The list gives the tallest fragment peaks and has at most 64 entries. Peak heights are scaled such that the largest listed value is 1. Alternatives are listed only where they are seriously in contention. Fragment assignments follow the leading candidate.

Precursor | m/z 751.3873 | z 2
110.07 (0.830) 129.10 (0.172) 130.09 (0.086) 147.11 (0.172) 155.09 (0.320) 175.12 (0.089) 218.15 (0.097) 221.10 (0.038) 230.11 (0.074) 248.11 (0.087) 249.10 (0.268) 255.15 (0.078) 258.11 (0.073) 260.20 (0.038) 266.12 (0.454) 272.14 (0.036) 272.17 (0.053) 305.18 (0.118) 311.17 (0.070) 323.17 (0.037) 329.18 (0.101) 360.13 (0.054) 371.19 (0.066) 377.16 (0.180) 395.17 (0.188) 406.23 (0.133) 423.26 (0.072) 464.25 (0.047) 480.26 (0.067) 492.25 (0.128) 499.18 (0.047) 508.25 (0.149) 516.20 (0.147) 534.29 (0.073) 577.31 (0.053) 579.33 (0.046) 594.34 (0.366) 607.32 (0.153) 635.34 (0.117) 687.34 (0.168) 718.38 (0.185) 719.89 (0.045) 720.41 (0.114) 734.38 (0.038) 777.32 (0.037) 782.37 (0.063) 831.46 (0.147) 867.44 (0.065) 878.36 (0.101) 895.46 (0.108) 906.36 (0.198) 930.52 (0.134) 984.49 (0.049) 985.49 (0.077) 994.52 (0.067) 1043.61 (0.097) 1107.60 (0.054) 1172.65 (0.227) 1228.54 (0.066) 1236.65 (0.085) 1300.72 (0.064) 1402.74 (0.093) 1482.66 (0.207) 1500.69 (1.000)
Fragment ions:
110.07 → H immonium
266.12 → b2
249.10 → b2-NH3
1172.65 → y11-CH4SO
395.17 → b3
718.38 → y7-CH4SO
377.16 → b3-H2O
147.11 → y1
129.10 → y1-H2O
607.32 → b5
508.25 → b4
831.46 → y8-CH4SO
930.52 → y9-CH4SO
406.23 → y4
305.18 → y3
635.34 → y6
720.41 → b6
895.46 → y8
1043.61 → y10-CH4SO
218.15 → y2
248.11 → b2-H2O
130.09 → y1-NH3
1236.65 → y11
230.11 → int. TQ
258.11 → int. QE
534.29 → y5
994.52 → y9
480.26 → a4
371.19 → int. QEI
867.44 → b7
1300.72 → y12-CH4SO
782.37 → y7
1107.60 → y10
579.33 → a5
First choice: HQEIVLM(ox)TQTSAK
Confidence: 0.99
Chemical formula: C63H108N18O22S; Calculated monoisotopic mass: 1500.7606 Da; Precursor error: -0.4 ppm; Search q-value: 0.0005; Precursor neutral mass: 1500.760 Da

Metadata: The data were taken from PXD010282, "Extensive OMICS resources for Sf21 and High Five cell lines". The study's record names Spodoptera frugiperda and Trichoplusia ni. Experimental condition: strain: Sf21; material: cells; extract: tryptic peptides, high pH reversed-phase prefractionated; method: MaxQuant Andromeda peak list, HCD FTMS. Enzyme used for proteolysis: trypsin. Fragment m/z values are singly charged equivalents where a charge could be assigned, and as recorded otherwise.